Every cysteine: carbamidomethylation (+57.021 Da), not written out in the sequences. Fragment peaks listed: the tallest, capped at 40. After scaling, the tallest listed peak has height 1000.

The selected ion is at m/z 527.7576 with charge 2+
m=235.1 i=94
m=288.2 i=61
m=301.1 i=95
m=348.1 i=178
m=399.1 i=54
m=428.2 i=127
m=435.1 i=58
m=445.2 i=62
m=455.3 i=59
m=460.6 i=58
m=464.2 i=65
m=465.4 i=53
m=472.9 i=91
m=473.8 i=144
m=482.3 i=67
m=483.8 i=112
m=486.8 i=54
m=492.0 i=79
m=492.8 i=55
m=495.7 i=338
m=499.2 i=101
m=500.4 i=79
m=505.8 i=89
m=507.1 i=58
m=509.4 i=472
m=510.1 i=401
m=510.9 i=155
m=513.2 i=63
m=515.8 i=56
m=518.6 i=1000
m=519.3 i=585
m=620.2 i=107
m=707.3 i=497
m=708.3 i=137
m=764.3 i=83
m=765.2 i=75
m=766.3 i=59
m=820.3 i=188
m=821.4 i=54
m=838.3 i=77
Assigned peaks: b2 (235.1); y3-H2O (301.1); b3 (348.1); b4 (435.1); p-H2O^2 (518.6); y5 (519.3); y6 (620.2); y7 (707.3); y7 iso1 (708.3); y8 (820.3); y8 iso1 (821.4)
Interpretation: M[+15.9949]SLSTEATAK (0.90)
Formula: C42H75N11O18S
Intensity explained: 48%
Backbone bonds with an ion: 4 of 9
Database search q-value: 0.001
Organism: Escherichia coli
Precursor neutral mass: 1053.501 Da

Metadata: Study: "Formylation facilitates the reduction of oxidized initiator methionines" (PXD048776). The sample was obtained from Escherichia coli. Sample conditions: method: C18 nanoLC, Orbitrap Fusion Lumos, positive mode, DDA CID. Digest: trypsin. MS2 fragmentation method: CID. Fragment masses are of low resolution, good to about 0.5 m/z.